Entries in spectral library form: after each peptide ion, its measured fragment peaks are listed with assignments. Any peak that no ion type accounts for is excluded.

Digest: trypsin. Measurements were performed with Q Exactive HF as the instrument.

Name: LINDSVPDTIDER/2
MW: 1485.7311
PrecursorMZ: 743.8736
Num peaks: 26
169.097 14 internal SV-H2O
169.134 13 internal VP-CO
175.119 38 y1
187.108 6 internal SV
187.145 12 internal TI-CO
197.129 10 internal VP
199.181 56 a2
202.083 7 internal ND-CO
215.140 5 internal TI
227.176 17 b2
228.135 6 internal IN
230.077 22 internal ND
299.098 37 internal NDS-H2O
304.162 67 y2
314.138 6 internal PDT
317.109 7 internal NDS
343.162 6 internal IND
419.192 6 y3
430.192 5 internal INDS
525.262 6 b5-H2O
633.321 39 y5
845.401 100 y7
944.472 9 y8
1031.496 16 y9
1146.526 9 y10
1260.580 18 y11
Confidence: high, 99%